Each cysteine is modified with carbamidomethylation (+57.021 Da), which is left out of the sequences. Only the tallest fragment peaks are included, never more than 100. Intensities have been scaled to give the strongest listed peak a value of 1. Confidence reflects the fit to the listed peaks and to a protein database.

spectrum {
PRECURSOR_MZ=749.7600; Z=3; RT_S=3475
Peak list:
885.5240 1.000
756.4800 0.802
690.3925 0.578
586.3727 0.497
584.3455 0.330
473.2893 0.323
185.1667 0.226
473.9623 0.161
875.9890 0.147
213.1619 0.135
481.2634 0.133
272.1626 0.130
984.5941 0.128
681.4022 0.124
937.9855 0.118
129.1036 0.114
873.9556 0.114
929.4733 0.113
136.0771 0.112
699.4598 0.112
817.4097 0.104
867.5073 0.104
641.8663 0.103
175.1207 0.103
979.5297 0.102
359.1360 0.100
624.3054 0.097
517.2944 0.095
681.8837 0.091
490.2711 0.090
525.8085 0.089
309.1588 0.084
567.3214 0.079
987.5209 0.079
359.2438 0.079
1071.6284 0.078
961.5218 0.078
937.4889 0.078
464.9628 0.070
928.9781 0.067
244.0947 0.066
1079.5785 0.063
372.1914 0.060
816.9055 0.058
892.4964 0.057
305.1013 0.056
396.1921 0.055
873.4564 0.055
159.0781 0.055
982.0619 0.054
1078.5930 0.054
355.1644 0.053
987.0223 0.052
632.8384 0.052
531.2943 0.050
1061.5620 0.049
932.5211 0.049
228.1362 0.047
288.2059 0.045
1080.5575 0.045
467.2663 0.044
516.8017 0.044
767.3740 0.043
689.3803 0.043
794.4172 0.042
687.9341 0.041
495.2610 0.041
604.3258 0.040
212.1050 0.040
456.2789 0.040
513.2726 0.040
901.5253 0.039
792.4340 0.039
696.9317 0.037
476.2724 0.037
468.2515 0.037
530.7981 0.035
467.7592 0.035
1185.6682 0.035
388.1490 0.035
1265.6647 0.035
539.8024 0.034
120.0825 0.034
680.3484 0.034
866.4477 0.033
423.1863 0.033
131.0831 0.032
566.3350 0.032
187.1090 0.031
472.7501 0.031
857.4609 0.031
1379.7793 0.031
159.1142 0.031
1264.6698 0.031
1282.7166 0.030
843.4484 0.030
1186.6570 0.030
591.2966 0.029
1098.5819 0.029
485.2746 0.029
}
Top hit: (carb)-IKVLKDQPPNSVEGLLNALR
Match confidence: 90%
PTMs: carbamylation on the N-terminus
Elemental formula: C99H171N29O30
Monoisotopic mass: 2246.2747 Da
Error: -7.3 ppm
Share of listed intensity explained: 56%
Cleavages seen: 16 of 19
Neutral mass: 2246.258 Da
Order not fixed by the main ion series: I1-K2, K5-Q7
Ions assigned: 129.1036 = a1, 159.1142 = int SV-CO, 175.1207 = y1, 185.1667 = int VL-CO, 187.1090 = int SV, 212.1050 = int PN, 213.1619 = int VL, 228.1362 = int LN, 244.0947 = int DQ, 288.2059 = y2, 309.1588 = int PPN, 359.2438 = y3, 372.1914 = int KDQ, 396.1921 = int PPNS, 473.2893 = y4, 485.2746 = int LKDQ, 495.2610 = int PPNSV, 586.3727 = y5, 624.3054 = int PPNSVE, 641.8663 = y12²⁺, 681.8837 = y13-NH3²⁺, 690.3925 = y13²⁺, 699.4598 = y6, 756.4800 = y7, 867.5073 = y8-H2O, 875.9890 = y16²⁺, 885.5240 = y8, 932.5211 = y17²⁺, 982.0619 = y18²⁺, 984.5941 = y9, 1071.6284 = y10, 1185.6682 = y11, 1282.7166 = y12, 1379.7793 = y13

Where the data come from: Species: Homo sapiens. The data were collected using HCD fragmentation.